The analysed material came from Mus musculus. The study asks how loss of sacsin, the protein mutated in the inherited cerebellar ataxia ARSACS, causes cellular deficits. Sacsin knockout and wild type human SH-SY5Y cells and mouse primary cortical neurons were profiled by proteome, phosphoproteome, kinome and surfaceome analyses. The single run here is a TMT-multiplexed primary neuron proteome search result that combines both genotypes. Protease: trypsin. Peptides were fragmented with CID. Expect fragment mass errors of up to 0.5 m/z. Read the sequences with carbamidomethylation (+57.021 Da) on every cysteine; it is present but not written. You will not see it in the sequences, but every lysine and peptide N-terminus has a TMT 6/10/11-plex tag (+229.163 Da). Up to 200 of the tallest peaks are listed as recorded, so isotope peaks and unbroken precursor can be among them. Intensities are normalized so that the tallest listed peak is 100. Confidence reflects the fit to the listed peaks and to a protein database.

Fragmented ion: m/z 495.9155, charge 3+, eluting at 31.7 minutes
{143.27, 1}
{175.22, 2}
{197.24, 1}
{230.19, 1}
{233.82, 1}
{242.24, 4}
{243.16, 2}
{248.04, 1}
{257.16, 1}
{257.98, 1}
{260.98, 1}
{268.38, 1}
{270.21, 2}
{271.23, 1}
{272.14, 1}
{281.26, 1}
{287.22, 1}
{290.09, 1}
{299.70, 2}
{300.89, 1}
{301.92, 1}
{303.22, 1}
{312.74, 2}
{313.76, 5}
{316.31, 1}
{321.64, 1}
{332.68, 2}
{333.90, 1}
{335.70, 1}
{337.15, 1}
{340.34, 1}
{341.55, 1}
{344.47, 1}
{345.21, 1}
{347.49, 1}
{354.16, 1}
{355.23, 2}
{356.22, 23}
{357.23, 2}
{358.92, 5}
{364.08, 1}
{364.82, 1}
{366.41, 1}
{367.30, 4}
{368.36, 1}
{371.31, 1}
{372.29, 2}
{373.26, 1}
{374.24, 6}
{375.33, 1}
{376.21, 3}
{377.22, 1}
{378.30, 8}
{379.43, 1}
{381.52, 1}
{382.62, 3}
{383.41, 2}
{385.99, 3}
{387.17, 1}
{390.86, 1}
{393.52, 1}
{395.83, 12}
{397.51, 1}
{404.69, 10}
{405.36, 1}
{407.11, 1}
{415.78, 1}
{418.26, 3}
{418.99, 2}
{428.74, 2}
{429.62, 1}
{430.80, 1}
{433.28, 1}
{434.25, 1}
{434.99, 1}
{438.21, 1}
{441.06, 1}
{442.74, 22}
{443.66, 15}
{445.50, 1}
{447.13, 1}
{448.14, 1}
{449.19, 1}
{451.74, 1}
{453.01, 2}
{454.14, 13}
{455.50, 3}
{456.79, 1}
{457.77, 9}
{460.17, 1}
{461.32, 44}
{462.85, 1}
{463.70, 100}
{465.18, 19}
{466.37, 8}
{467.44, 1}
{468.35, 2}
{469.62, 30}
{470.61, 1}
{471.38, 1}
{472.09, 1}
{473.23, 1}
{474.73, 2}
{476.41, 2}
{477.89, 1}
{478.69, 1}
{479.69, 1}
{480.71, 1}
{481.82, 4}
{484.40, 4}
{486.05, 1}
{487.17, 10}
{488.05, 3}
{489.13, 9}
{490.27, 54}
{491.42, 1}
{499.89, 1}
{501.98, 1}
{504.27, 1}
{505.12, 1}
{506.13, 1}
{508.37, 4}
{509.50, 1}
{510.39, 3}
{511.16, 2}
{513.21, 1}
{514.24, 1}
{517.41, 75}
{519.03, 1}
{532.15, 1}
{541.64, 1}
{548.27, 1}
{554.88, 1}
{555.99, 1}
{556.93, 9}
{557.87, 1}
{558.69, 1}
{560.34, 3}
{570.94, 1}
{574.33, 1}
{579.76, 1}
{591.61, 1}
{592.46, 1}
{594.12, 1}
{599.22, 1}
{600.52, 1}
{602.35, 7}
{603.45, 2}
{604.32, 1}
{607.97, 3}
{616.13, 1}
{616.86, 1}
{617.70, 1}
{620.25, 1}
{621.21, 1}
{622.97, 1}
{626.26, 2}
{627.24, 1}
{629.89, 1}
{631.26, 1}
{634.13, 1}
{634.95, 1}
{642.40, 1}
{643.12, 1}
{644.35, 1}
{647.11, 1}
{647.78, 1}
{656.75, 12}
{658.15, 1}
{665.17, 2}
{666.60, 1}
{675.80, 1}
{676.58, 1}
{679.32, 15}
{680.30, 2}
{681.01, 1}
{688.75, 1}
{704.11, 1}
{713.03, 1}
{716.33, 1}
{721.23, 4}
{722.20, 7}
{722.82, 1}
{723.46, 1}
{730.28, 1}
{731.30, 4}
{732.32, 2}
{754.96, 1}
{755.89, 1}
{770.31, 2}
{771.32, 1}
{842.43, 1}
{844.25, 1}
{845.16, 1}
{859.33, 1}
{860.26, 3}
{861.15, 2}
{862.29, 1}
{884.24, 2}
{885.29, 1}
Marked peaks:
y1 +R	175.22
y3 +AQ	374.24
y4 +D	489.13
y5 +L	602.35
y6 +E	731.30
y9++ +VCE	560.34
b1 +H	367.30
b3++ +VC	313.76
b4++ +E	378.30
b5++ +E	442.74
b7++ +LD	556.93
b9++ +AQ	656.75
y3-H2O	356.22
precursor-H2O+++	490.27
b1 13C	368.36
y3 13C	375.33
y5 13C	603.45
y6 13C	732.32
Possible sequences:
1. HVCEELDAQR, probability 99%
Modified residues: only the fixed ones; Chemical formula: C58[13C]4H101N18[15N]O21S; Precursor error: +0.1 ppm; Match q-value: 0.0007; From protein: Golgin subfamily A member 4 (Golga4, Q91VW5); Protein positions: 871-880; Observed mass: 1484.725 Da